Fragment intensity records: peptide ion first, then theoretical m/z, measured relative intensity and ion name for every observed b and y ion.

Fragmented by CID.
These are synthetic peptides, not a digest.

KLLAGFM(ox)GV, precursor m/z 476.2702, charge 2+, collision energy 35
175.108 <24> <y(2)> / 213.657 <1> <b(4)++> / 242.168 <9> <b(5)++> / 242.186 <9> <b(2)> / 315.702 <1> <b(6)++> / 322.143 <33> <y(3)> / 355.270 <58> <b(3)> / 389.220 <15> <b(7)++> / 417.731 <22> <b(8)++> / 426.307 <93> <b(4)> /
469.212 <1> <y(4)> / 483.329 <22> <b(5)> / 526.233 <58> <y(5)> / 597.270 <82> <y(6)> / 630.397 <47> <b(6)> / 710.354 <23> <y(7)> / 777.433 <100> <b(7)> / 823.438 <1> <y(8)> / 834.454 <26> <b(8)>

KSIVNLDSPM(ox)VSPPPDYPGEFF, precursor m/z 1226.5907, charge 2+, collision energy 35
428.287 <1> <b(4)> / 442.197 <1> <y(3)> / 499.219 <1> <y(4)> / 542.330 <1> <b(5)> / 596.271 <10> <y(5)> / 644.334 <1> <b(12)++> / 655.414 <2> <b(6)> / 692.861 <1> <b(13)++> / 741.387 <1> <b(14)++> / 759.335 <16> <y(6)> /
770.441 <8> <b(7)> / 847.427 <1> <b(16)++> / 857.473 <7> <b(8)> / 874.362 <1> <y(7)> / 928.959 <1> <b(17)++> / 954.525 <1> <b(9)> / 971.415 <4> <y(8)> / 977.485 <1> <b(18)++> / 1068.467 <13> <y(9)> / 1070.517 <14> <b(20)++> /
1101.561 <2> <b(10)> / 1144.051 <12> <b(21)++> / 1165.520 <100> <y(10)> / 1200.629 <19> <b(11)> / 1252.552 <17> <y(11)> / 1287.661 <65> <b(12)> / 1351.620 <1> <y(12)> / 1384.714 <4> <b(13)> / 1481.767 <3> <b(14)> / 1498.656 <1> <y(13)> /
1578.820 <1> <b(15)> / 1595.709 <9> <y(14)> / 1682.741 <7> <y(15)> / 1693.847 <12> <b(16)> / 1797.768 <1> <y(16)> / 1856.910 <14> <b(17)> / 1910.852 <1> <y(17)> / 1953.963 <1> <b(18)>

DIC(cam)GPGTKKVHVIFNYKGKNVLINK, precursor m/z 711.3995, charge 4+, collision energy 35
229.118 <5> <b(2)> / 244.166 <4> <y(4)++> / 261.156 <8> <y(2)> / 276.848 <1> <y(7)+++> / 295.855 <1> <y(8)+++> / 319.832 <1> <b(9)+++> / 338.554 <1> <y(9)+++> / 374.240 <5> <y(3)> / 389.149 <5> <b(3)> / 392.908 <1> <y(10)+++> /
398.541 <1> <b(11)+++> / 415.197 <2> <b(8)++> / 430.922 <1> <y(11)+++> / 431.564 <1> <b(12)+++> / 443.279 <7> <y(8)++> / 446.170 <3> <b(4)> / 469.259 <3> <b(13)+++> / 479.245 <1> <b(9)++> / 487.324 <8> <y(4)> / 507.327 <2> <y(9)++> /
518.282 <3> <b(14)+++> / 528.779 <3> <b(10)++> / 543.223 <1> <b(5)> / 550.663 <3> <y(14)+++> / 556.296 <3> <b(15)+++> / 586.392 <4> <y(5)> / 588.859 <6> <y(10)++> / 596.349 <17> <y(15)+++> / 597.308 <26> <b(11)++> / 600.245 <8> <b(6)> /
610.650 <3> <b(16)+++> / 629.372 <11> <y(16)+++> / 645.880 <13> <y(11)++> / 646.843 <26> <b(12)++> / 653.349 <18> <b(17)+++> / 672.356 <18> <b(18)+++> / 700.435 <20> <y(6)> / 701.292 <12> <b(7)> / 703.385 <16> <b(13)++> / 714.768 <1> <y(18)+++> /
719.414 <11> <y(12)++> / 748.451 <7> <y(19)+++> / 767.458 <9> <y(20)+++> / 775.956 <46> <y(13)++> / 776.919 <16> <b(14)++> / 799.809 <14> <y(21)+++> / 818.816 <42> <y(22)+++> / 823.786 <19> <b(22)+++> / 825.490 <32> <y(14)++> / 828.530 <9> <y(7)> /
829.387 <12> <b(8)> / 833.940 <6> <b(15)++> / 861.481 <26> <b(23)+++> / 872.160 <100> <y(23)+++> / 885.552 <28> <y(8)> / 894.020 <27> <y(15)++> / 899.495 <28> <b(24)+++> / 915.472 <21> <b(16)++> / 943.554 <9> <y(16)++> / 957.482 <7> <b(9)> /
979.519 <13> <b(17)++> / 1007.602 <3> <y(17)++> / 1013.647 <7> <y(9)> / 1056.551 <6> <b(10)> / 1071.649 <1> <y(18)++> / 1072.078 <4> <b(19)++> / 1122.173 <2> <y(19)++> / 1150.684 <1> <y(20)++> / 1176.710 <1> <y(10)> / 1178.633 <5> <b(21)++> /
1193.609 <1> <b(11)> / 1235.175 <2> <b(22)++> / 1290.753 <3> <y(11)> / 1291.717 <3> <b(23)++> / 1292.678 <2> <b(12)> / 1307.736 <1> <y(23)++> / 1364.278 <1> <y(24)++> / 1405.762 <1> <b(13)> / 1437.821 <1> <y(12)> / 1550.905 <1> <y(13)> /
1552.830 <1> <b(14)> / 1649.974 <1> <y(14)>

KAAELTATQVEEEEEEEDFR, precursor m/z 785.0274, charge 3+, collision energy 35
322.187 <54> <y(2)> / 343.198 <1> <b(7)++> / 400.219 <4> <b(4)> / 412.675 <4> <y(6)++> / 437.214 <50> <y(3)> / 457.751 <6> <b(9)++> / 507.285 <15> <b(10)++> / 513.303 <16> <b(5)> / 541.717 <8> <y(8)++> / 566.257 <60> <y(4)> /
571.806 <25> <b(11)++> / 606.239 <9> <y(9)++> / 614.351 <19> <b(6)> / 636.328 <39> <b(12)++> / 670.760 <18> <y(10)++> / 685.388 <26> <b(7)> / 695.299 <74> <y(5)> / 700.849 <70> <b(13)++> / 720.294 <18> <y(11)++> / 765.370 <84> <b(14)++> /
824.342 <66> <y(6)> / 829.891 <76> <b(15)++> / 834.847 <6> <y(13)++> / 870.366 <6> <y(14)++> / 894.413 <97> <b(16)++> / 914.494 <24> <b(9)> / 920.890 <8> <y(15)++> / 953.385 <65> <y(7)> / 958.934 <78> <b(17)++> / 977.432 <2> <y(16)++> /
1013.563 <29> <b(10)> / 1016.447 <100> <b(18)++> / 1082.427 <31> <y(8)> / 1089.982 <76> <b(19)++> / 1142.605 <14> <b(11)> / 1211.470 <19> <y(9)> / 1271.648 <11> <b(12)> / 1340.512 <9> <y(10)> / 1400.690 <6> <b(13)> / 1439.581 <5> <y(11)> /
1529.733 <2> <b(14)> / 1567.639 <1> <y(12)>